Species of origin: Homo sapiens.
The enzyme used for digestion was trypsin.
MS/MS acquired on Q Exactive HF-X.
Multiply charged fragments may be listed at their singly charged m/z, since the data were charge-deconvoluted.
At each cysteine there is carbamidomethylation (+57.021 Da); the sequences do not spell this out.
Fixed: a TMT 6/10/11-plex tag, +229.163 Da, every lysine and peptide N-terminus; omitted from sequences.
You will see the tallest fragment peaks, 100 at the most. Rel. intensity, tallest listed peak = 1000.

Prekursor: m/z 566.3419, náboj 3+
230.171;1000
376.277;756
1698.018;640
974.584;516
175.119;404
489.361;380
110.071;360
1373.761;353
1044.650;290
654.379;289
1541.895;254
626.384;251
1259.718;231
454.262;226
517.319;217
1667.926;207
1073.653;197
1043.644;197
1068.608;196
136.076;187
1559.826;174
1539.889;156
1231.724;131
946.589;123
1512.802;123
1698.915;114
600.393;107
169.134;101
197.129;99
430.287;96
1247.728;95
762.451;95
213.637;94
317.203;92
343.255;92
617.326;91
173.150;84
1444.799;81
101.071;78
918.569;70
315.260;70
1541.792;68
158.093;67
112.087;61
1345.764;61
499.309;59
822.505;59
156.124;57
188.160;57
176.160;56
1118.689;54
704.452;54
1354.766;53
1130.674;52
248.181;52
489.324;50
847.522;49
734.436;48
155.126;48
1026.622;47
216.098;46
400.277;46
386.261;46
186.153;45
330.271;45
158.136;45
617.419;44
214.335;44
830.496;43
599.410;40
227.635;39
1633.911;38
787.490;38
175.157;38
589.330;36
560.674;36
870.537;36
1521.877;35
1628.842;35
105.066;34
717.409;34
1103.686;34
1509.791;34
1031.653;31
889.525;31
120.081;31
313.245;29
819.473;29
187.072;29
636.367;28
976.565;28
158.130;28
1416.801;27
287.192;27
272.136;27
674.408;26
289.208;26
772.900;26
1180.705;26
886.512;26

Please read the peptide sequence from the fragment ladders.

Precursor (3+) at m/z 566.3419: neutral mass 1696.004 Da.

Here is the y series, read from the C-terminus and starting from water plus a proton (19.018):
y1 175.119: +156.101 = R
y ion 734.436: +559.317 = a gap, left open
y ion 847.522: +113.086 = L/I
y ion 946.589: +99.067 = V
y ion 1043.644: +97.055 = P
y ion 1180.705: +137.061 = H
y ion 1354.766: +174.061 = a mass that would fit S + S
The whole peptide (MH+) lies 342.25 above the last y ion, matching L/I with the terminal +229.16

b series | from N-terminus | start H+ (1.007):
b1 343.255: +342.248 = L/I with the terminal +229.16
b2 430.287: +87.032 = S
b3 517.319: +87.032 = S
b4 654.379: +137.060 = H

The steps fix LSSHPVL[559.317 Da]R, where a mass stands for residues that they leave open. L = Leu or Ile.

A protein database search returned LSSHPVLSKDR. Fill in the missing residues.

The gap of 559.317 is SK[TMT6plex]D, calculated 559.317.
Whole peptide: calculated 1696.004 Da, measured 1696.004.

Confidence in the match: 99%
Fragment assignments:
110.07,immonium H
112.09,immonium R-NH3
158.09,y(1)-NH3
175.12,y(1)
230.17,cleaved tag
272.14,y(2)-H2O
315.26,a(1)
343.26,b(1)
430.29,b(2)
489.32,a(3)
499.31,b(3)-H2O
517.32,b(3)
626.38,a(4)
636.37,b(4)-H2O
654.38,b(4)
717.41,y(4)-NH3
734.44,y(4)
830.50,y(5)-NH3
847.52,y(5)
946.59,y(6)
1026.62,y(7)-NH3
1043.64,y(7)
1180.71,y(8)
1354.77,y(10)